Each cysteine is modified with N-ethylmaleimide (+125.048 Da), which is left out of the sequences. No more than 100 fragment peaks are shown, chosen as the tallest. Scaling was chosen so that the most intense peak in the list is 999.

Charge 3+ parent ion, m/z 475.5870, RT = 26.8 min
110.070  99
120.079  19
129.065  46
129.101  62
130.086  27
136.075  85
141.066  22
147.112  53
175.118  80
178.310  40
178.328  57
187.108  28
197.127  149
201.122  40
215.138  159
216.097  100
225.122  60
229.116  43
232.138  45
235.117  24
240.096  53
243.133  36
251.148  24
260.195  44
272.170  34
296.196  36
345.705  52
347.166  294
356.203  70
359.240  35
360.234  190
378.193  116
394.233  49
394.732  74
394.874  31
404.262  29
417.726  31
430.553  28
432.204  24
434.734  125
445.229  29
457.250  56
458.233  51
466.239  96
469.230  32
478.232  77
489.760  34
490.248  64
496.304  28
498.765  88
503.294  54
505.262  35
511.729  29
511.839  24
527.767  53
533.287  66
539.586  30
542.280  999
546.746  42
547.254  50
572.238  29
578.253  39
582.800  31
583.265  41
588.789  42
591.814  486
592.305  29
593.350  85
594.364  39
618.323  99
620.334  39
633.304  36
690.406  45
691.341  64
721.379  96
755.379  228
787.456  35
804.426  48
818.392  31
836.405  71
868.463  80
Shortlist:
* ELVSQIHDEARK | firm
Modified residues: none | Molecular formula: C60H101N19O21 | Bond coverage: 8 of 11 | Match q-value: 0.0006 | Measured neutral mass: 1423.739 Da | Stretches of unproven order: E1-L2, E9-R11
Assignments: y1 = 147.11; y4 = 503.29; y5 = 618.32; y6 = 755.38; y6++ = 378.19; y7 = 868.46; y7++ = 434.73; y8++ = 498.77; y9++ = 542.28; y10++ = 591.81; b2 = 243.13; y1-H2O = 129.10; y1-NH3 = 130.09; y8-H2O++ = 489.76; y8-NH3++ = 490.25; b2-H2O = 225.12; a2 = 215.14; int VS = 187.11; int SQ = 216.10; int IH = 251.15; int SQIH = 466.24; immonium H = 110.07

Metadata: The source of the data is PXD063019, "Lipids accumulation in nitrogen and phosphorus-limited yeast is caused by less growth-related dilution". Species listed for the study: Yarrowia lipolytica and Rhodotorula toruloides. Recorded for this sample: strain: IFO0880; material: cells; method: label-free data-dependent acquisition, Orbitrap Fusion Lumos. Protein digestion was performed with trypsin. Ions fragmented via HCD.